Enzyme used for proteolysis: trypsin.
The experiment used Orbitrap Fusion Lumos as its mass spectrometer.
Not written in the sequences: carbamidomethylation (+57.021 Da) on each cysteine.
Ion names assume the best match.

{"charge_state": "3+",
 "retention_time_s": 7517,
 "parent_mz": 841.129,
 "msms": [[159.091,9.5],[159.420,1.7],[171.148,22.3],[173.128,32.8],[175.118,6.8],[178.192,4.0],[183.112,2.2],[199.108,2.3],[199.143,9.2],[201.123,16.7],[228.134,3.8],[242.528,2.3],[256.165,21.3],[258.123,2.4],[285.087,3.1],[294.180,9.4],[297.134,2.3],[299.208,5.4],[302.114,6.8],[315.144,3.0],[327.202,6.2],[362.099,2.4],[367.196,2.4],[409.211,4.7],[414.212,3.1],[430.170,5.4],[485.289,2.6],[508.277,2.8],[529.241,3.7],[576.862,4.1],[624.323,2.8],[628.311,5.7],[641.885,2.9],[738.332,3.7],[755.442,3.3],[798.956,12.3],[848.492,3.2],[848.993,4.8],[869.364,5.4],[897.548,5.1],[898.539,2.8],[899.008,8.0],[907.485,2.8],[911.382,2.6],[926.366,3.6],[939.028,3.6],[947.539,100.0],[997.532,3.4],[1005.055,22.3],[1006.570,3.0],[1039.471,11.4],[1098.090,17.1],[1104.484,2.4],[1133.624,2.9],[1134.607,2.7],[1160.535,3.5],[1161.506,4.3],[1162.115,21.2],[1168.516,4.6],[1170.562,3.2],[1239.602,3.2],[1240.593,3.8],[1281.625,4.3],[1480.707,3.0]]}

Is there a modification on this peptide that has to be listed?
Negative.

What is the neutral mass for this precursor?
With 1.00728 as the proton mass, (m/z − 1.00728) × 3 = 2520.365 Da.

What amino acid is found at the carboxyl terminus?
It is arginine (R).

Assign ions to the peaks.
175.12  y(1)
897.55  y(8)
576.86  y(10) 2+
755.44  y(13) 2+
798.96  y(14) 2+
848.49  y(15) 2+
899.01  y(16) 2+
947.54  y(17) 2+
1005.06  y(18) 2+
1098.09  y(19) 2+
1133.62  y(20) 2+
1162.12  y(21) 2+
199.14  b(2)
256.17  b(3)
327.20  b(4)
628.31  b(6)
939.03  y(17)-NH3 2+
171.15  a(2)
299.21  a(4)
199.11  int. PT
228.13  int. VGA
258.12  int. AW
302.11  int. WD
315.14  int. GAW
414.21  int. VGAW
430.17  int. GAWD
159.09  imm(W)
848.99  y(15) 2+ 13C

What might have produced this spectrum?
VVGAWDPTVSVEEVRPQITALVR
Reliability: near certain, 99%
Other candidates: nothing close
Probably mixed in: TVLSANADHMAQIEGLMDDVDFK/3 at m/z 840.73, with b(2) 201.12, y(2) 294.18, y(4) 508.28, y(6) 738.33, y(7) 869.36, y(9) 1039.47, y(10) 1168.52